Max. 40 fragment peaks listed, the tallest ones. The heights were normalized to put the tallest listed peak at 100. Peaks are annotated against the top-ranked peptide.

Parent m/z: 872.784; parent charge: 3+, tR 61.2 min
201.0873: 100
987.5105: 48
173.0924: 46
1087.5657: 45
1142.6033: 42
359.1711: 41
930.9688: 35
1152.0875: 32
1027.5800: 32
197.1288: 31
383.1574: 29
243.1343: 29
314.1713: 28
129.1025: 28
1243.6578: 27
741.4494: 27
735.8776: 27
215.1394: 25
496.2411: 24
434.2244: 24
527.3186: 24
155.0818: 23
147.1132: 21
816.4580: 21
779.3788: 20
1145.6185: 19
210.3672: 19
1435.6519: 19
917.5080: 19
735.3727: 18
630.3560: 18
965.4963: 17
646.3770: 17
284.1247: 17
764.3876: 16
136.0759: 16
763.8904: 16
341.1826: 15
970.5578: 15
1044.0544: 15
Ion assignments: [(147.11, "y1 +K"), (630.36, "y5"), (816.46, "y7 +SV"), (917.51, "y8 +T"), (1145.62, "y10 +DL"), (930.97, "y17++"), (987.51, "y18++ +L"), (1044.05, "y19++ +L"), (1087.57, "y20++ +S"), (1152.09, "y21++ +E"), (201.09, "b2 +AE"), (314.17, "b3 +I"), (129.10, "y1-H2O"), (173.09, "a2"), (197.13, "LT-H2O internal"), (215.14, "LT internal"), (243.13, "EI internal")]
Possible peptides:
- AEIESLLNAEDTGKDLTSVQNLQK - high
Calculated mass: 2615.3290 Da
Matched intensity: 52%
Cleavages seen: 11 of 23
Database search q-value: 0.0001
Measured neutral mass: 2615.330 Da
Peptide ends: one end was not made by the enzyme

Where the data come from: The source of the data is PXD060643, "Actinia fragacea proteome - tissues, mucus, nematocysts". Source species: Actinia fragacea. Proteolytic enzyme: trypsin. MS/MS on Q Exactive HF, fragmentation by HCD.